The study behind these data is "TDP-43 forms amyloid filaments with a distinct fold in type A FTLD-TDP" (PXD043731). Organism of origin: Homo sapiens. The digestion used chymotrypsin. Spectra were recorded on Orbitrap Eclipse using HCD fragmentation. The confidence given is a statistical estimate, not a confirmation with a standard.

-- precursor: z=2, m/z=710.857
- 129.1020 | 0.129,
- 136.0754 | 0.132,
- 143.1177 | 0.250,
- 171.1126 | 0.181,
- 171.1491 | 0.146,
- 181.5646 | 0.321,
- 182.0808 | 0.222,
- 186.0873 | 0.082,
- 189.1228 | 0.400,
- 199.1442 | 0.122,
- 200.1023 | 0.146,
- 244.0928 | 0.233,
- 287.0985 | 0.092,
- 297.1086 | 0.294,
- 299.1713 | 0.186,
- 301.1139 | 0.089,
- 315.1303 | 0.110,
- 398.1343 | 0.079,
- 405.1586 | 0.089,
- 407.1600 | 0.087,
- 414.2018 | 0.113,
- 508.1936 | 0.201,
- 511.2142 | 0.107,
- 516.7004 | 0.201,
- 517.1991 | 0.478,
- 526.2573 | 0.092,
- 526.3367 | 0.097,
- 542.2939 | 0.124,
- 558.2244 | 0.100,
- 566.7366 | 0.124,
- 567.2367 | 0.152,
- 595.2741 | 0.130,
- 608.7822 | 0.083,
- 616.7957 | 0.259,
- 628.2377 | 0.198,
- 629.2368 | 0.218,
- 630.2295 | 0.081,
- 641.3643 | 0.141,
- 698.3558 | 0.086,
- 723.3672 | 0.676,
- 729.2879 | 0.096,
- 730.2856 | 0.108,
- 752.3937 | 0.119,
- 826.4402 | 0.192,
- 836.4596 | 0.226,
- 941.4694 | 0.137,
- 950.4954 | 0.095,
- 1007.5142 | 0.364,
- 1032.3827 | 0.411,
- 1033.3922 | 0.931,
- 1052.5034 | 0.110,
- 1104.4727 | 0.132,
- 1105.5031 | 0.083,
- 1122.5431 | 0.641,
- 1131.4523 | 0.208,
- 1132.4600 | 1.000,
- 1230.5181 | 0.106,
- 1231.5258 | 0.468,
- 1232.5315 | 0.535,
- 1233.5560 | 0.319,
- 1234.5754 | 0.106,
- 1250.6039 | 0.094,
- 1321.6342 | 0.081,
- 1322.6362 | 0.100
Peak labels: 182.08: y1 +Y; 297.11: y2 +D; 595.27: y5 +IGQ; 723.37: y6 +K; 836.46: y7 +I; 950.50: y8 +N; 1007.51: y9 +G; 1122.54: y10 +N[+0.9840]; 1250.60: y11 +Q; 1321.63: y12 +A; 171.11: b2 +VA; 299.17: b3 +Q; 414.20: b4 +N[+0.9840]; 698.36: b7 +GNI; 826.44: b8 +K; 407.16: y3-H2O; 1105.50: y10-NH3; 616.80: y11-H2O^2; 143.12: a2; 287.10: int N[+0.9840]GN; 301.11: int QN[+0.9840]G; 315.13: int AQN[+0.9840]; 136.08: Imm-Y; 1322.64: y12 iso1
Candidates:
1. VAQN[+0.9840]GNIKIGQDY, 99%
Modified residues: deamidation on N4 | Elemental formula: C61H97N17O22 | Monoisotopic mass: 1419.6994 Da | Share of listed intensity explained: 35% | Backbone bonds with an ion: 10 of 12 | Protein match: Versican core protein (VCAN, P13611) | Location: 85-97 | Taxon: Homo sapiens | Measured neutral mass: 1419.699 Da